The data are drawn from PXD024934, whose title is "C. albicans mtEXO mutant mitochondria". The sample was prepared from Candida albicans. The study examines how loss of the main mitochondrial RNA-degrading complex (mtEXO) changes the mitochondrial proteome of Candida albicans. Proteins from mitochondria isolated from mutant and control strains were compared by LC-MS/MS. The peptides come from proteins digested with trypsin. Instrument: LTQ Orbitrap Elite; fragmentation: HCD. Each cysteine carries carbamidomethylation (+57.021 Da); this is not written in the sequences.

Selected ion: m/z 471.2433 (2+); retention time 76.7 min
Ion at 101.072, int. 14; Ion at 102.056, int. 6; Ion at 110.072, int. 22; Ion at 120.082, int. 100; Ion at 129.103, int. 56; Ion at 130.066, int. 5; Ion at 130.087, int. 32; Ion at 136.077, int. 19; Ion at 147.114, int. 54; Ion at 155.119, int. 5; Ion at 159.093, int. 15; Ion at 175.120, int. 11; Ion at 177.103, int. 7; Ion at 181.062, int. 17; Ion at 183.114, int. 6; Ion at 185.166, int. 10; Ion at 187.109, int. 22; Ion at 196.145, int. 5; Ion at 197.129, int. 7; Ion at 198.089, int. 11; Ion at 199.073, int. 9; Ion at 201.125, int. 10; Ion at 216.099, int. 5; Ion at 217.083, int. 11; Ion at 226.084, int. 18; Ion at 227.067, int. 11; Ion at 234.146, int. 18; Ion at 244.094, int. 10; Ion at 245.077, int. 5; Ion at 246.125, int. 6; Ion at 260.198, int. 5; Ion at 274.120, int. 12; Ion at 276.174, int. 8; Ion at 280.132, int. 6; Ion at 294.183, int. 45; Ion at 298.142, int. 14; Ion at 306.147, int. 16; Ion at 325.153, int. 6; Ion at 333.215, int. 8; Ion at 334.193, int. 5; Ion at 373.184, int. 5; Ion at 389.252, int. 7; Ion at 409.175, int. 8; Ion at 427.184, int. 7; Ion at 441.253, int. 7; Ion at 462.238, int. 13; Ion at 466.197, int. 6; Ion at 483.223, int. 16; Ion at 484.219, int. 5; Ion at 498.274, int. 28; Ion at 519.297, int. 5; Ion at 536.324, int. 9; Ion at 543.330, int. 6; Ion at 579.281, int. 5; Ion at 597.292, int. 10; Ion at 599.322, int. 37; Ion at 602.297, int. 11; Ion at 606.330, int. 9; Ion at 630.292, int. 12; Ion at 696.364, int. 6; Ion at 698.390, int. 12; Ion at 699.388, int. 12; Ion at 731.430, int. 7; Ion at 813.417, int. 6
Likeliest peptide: QDVTGFFK
Confidence in the match: 99%
Close rivals: none
PTMs: none
Elemental formula: C44H64N10O13
Bonds covered: 7 of 7
Source protein: Acyl-protein thioesterase 1 (CAALFM_C502400WA, Q5AGD1)
What each peak is:
- a1, 101.072
- F immonium, 120.082
- y1-H2O, 129.103
- y1-NH3, 130.087
- y1, 147.114
- internal VT-H2O, 183.114
- internal VT, 201.125
- a2, 216.099
- b2-H2O, 226.084
- b2-NH3, 227.067
- b2, 244.094
- y2-H2O, 276.174
- y2, 294.183
- internal TGF, 306.147
- b3-H2O, 325.153
- b4-NH3, 427.184
- y3, 441.253
- precursor-H2O^2+, 462.238
- b5-H2O, 483.223
- y4, 498.274
- y5, 599.322
- b6-H2O, 630.292
- y6, 698.390
- y7, 813.417